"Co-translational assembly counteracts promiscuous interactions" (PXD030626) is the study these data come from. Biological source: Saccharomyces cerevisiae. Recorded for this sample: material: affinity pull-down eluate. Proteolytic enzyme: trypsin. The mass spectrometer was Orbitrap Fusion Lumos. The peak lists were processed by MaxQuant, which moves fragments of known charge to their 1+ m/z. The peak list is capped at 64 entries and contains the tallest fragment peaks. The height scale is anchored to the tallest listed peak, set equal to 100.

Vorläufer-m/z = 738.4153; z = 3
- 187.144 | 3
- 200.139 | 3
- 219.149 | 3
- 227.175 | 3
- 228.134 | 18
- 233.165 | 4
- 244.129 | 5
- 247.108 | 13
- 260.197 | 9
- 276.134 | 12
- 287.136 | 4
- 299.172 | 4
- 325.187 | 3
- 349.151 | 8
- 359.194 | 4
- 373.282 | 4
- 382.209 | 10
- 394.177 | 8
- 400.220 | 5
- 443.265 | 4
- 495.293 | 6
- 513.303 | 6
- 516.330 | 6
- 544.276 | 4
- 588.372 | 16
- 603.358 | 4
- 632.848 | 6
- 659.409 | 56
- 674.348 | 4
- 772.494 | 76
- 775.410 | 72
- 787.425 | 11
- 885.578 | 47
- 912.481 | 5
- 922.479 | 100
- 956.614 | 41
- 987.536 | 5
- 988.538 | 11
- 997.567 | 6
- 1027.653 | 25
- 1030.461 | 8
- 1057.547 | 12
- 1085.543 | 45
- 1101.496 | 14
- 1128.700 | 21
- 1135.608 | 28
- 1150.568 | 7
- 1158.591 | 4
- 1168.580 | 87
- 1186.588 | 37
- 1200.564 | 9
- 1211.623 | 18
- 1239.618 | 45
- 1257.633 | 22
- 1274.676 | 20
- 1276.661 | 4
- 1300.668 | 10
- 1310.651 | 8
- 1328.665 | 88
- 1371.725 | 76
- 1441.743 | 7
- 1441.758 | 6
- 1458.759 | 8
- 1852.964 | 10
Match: RFVLSGDFYTAAILANTIIK 99%
PTMs: none
Calculated monoisotopic mass: 2212.2256 Da
Precursor error: -0.7 ppm
Share of listed intensity explained: 71%
Cleavages seen: 13 of 19
Source protein: Coatomer subunit beta (SEC26, P41810)
Protein's organism: Saccharomyces cerevisiae
Neutral mass: 2212.224 Da
Peak labels: y3^2 (187.144); int(IL) (227.175); int(TAA) (244.129); y2 (260.197); int(ANT) (287.136); int(LAN) (299.172); y3 (373.282); int(LANT) (400.220); b4 (516.330); y5 (588.372); b5 (603.358); y6 (659.409); y7 (772.494); b7 (775.410); y8 (885.578); b8 (922.479); y9 (956.614); y10 (1027.653); a9 (1057.547); b9 (1085.543); y11 (1128.700); a10 (1158.591); b10-18 (1168.580); b10 (1186.588); b11-18 (1239.618); b11 (1257.633); a12 (1300.668); b12-18 (1310.651); b12 (1328.665); b13 (1441.743)